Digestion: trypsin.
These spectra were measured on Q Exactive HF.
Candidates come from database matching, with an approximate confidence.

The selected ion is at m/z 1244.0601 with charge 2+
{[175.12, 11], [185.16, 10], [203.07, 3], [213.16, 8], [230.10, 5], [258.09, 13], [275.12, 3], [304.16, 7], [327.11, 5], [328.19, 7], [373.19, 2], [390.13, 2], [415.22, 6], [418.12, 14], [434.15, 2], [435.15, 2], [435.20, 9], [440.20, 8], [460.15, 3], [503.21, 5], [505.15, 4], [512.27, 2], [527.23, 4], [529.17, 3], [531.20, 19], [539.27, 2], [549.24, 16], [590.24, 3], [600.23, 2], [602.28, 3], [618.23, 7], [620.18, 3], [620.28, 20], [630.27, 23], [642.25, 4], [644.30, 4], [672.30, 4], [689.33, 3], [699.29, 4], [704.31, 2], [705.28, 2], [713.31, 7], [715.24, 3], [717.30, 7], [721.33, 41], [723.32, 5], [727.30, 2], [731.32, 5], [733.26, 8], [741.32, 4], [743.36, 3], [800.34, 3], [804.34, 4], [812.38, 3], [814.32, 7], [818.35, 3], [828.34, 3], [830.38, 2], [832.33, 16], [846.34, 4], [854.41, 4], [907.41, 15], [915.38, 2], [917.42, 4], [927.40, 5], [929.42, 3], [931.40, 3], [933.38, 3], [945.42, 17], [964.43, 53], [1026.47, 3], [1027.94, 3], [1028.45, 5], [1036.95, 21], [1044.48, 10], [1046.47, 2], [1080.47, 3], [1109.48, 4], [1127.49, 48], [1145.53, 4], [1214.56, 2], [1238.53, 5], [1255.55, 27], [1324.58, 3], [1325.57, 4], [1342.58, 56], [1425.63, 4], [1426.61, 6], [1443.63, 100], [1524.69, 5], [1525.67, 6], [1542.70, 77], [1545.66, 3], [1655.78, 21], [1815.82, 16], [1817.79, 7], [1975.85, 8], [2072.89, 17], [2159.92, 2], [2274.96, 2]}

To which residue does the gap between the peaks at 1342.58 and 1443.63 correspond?
With a residue mass of 101.05, threonine (T) matches the gap of 101.05.

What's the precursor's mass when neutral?
By the relation M = (m/z − 1.00728) × 2, M is 2486.106 Da.

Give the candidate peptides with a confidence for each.
1. LVDSPC[Carbamidomethyl]C[Carbamidomethyl]IVTSQYGWTANMER - near certain

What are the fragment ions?
175.12 y1
185.16 a2
203.07 internal-DS
213.16 b2
230.10 internal-PC[Carbamidomethyl]-CO
258.09 internal-PC[Carbamidomethyl]
304.16 y2
328.19 b3
373.19 internal-C[Carbamidomethyl]IV
415.22 b4
418.12 internal-PC[Carbamidomethyl]C[Carbamidomethyl]
434.15 internal-C[Carbamidomethyl]C[Carbamidomethyl]I
435.20 y3
460.15 internal-DSPC[Carbamidomethyl]
505.15 internal-SPC[Carbamidomethyl]C[Carbamidomethyl]
512.27 b5
531.20 internal-PC[Carbamidomethyl]C[Carbamidomethyl]I
549.24 y4
620.28 y5
630.27 internal-PC[Carbamidomethyl]C[Carbamidomethyl]IV
672.30 b6
713.31 y12-H2O++
721.33 y6
731.32 internal-PC[Carbamidomethyl]C[Carbamidomethyl]IVT
804.34 a7
814.32 b7-H2O
832.33 b7
907.41 y7
917.42 a8
927.40 b8-H2O
945.42 b8
964.43 y8
1026.47 b9-H2O
1027.94 y17-H2O++
1028.45 y17-NH3++
1036.95 y17++
1044.48 b9
1080.47 y18++
1109.48 y9-H2O
1127.49 y9
1145.53 b10
1214.56 b11-H2O
1238.53 y10-NH3
1255.55 y10
1324.58 y11-H2O
1325.57 y11-H2O iso1
1342.58 y11
1425.63 y12-H2O
1426.61 y12-NH3
1443.63 y12
1524.69 y13-H2O
1525.67 y13-NH3
1542.70 y13
1655.78 y14
1815.82 y15
1975.85 y16
2072.89 y17
2159.92 y18
2274.96 y19